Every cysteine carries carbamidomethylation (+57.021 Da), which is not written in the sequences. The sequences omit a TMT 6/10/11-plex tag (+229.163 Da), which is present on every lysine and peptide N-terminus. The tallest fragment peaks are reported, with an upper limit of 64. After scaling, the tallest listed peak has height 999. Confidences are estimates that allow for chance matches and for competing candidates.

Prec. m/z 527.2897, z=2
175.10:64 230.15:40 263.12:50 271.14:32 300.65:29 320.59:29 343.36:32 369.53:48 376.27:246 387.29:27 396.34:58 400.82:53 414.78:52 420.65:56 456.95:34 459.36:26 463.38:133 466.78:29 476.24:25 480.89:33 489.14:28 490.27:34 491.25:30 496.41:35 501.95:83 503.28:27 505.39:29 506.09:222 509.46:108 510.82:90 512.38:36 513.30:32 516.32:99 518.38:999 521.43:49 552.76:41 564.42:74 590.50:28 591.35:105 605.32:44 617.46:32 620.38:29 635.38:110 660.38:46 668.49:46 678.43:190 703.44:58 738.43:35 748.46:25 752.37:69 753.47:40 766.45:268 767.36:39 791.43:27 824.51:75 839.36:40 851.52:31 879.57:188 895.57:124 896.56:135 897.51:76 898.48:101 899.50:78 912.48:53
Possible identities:
  GGFGSMLR	confident
Modified residues: only the fixed ones
Chemical formula: C43[13C]4H77N12[15N]O12S
Monoisotopic mass: 1052.5640 Da
Precursor error: +0.8 ppm
Protein's organism: Homo sapiens
Peak labels:
m/z 175.10: y1 +R
m/z 506.09: y4 +SML
m/z 635.38: b5
m/z 766.45: b6 +M
m/z 879.57: b7 +L
m/z 617.46: b5-H2O
m/z 748.46: b6-H2O
m/z 463.38: a3
m/z 518.38: precursor-H2O++

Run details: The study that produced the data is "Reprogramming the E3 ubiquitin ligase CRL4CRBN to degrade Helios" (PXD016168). Sample source (organism): Homo sapiens. Sample conditions: run type: fraction series; strain: Jurkat; material: cells; health: T-cell acute lymphoblastic leukemia cell line; time: 4 hours; tmt channels: vehicle (DMSO) x3, ALV1 1 µM, ALV2 1 µM; fraction: 12. The protease here was trypsin. Which instrument and fragmentation? Orbitrap Fusion Lumos and CID. MS2 resolution: low (0.5 m/z tolerance).